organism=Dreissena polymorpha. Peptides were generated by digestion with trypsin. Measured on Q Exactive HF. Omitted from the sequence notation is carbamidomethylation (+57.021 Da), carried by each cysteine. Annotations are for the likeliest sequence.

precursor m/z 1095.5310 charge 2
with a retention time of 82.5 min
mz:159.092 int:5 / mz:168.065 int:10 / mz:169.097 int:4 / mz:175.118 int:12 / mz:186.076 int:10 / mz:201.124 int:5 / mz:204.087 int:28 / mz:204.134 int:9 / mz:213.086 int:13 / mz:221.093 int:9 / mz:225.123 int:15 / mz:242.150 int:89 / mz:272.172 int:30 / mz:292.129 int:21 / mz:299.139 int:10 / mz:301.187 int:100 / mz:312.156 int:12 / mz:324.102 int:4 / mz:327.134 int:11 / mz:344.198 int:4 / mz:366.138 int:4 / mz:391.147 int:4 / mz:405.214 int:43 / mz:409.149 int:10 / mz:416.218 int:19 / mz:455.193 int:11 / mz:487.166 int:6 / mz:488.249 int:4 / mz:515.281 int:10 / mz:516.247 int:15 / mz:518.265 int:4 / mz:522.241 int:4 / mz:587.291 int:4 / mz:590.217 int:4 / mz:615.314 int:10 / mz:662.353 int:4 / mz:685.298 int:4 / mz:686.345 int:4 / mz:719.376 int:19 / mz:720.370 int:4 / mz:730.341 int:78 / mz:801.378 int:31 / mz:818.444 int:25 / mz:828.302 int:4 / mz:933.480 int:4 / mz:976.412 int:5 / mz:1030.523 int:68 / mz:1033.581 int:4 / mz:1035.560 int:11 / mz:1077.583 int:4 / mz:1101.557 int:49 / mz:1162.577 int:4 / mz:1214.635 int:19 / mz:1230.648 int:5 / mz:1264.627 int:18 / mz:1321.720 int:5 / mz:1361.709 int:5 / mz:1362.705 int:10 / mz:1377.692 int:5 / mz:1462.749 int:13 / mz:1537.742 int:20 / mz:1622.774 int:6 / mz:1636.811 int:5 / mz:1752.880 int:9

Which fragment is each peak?
mz,ion
301.187,y(3)
242.150,b(2)
1030.523,y(10)
1101.557,y(11)
405.214,b(3)
818.444,y(8)
292.129,internal-QY
719.376,y(7)
416.218,y(4)
1214.635,y(12)
225.123,b(2)-NH3
516.247,internal-PDVGF
1462.749,y(14)
213.086,internal-PD
312.156,internal-PDV
455.193,internal-QYY
327.134,internal-YY
615.314,internal-PDVGFV
299.139,internal-YY-CO
515.281,y(5)
204.134,y(2)
1622.774,y(15)
487.166,internal-YYC
1361.709,y(13)
976.412,b(7)
933.480,y(9)
324.102,internal-YC
169.097,internal-AP
522.241,internal-CTFI
662.353,y(6)

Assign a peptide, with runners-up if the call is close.
1) IQYYCTFIAPDVGFVDPGK [99%]